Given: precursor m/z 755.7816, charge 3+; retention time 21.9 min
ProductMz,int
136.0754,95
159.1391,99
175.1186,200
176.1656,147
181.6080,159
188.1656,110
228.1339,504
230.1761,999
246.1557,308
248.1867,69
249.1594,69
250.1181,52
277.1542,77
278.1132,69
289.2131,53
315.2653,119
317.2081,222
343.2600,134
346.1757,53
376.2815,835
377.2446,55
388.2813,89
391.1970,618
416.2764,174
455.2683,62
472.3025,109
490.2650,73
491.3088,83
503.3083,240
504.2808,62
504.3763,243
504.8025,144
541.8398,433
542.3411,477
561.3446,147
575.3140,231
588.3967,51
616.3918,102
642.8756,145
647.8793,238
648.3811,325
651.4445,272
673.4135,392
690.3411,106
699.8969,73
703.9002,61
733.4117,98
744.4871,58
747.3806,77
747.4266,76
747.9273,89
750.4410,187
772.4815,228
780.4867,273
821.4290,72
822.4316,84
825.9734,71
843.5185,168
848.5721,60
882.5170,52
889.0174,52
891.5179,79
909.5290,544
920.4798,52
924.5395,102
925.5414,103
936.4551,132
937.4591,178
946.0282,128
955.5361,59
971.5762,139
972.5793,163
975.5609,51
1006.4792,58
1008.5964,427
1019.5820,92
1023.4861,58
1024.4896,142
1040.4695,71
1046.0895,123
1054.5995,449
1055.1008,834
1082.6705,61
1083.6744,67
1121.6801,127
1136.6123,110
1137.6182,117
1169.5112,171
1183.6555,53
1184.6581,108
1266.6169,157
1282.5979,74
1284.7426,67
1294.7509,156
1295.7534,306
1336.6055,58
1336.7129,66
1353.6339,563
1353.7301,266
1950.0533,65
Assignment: [TMT6plex]-SVSLGVAQPDAYK[TMT6plex]DK[TMT6plex]
Conf.: almost certain
Calculated monoisotopic mass: 2264.2985 Da; Intensity explained: 34%; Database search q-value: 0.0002; Protein's organism: Escherichia coli; Precursor neutral mass: 2264.323 Da
What each peak is:
imm Y	136.0754
int GVA	228.1339
y2^2	246.1557
a1	289.2131
b1	317.2081
y1	376.2815
a2	388.2813
b2	416.2764
y2	491.3088
b3	503.3083
y5^2	541.8398
y5^2+i	542.3411
a4	588.3967
b4	616.3918
y7^2	647.8793
y7^2+i	648.3811
b5	673.4135
a6	744.4871
y9^2	747.4266
y9^2+i	747.9273
b6	772.4815
b7	843.5185
y3	848.5721
y13^2	925.5414
b8	971.5762
b8+i	972.5793
y5	1082.6705
y5+i	1083.6744
b10	1183.6555
y7	1294.7509

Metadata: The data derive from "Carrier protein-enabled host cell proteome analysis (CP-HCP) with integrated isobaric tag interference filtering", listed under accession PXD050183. Sample from Escherichia coli. The sample: strain: DH5-alpha; material: cell lysate digest; medium: LB broth. Protein cleavage by trypsin. Instrument: Orbitrap Fusion; fragmentation: HCD.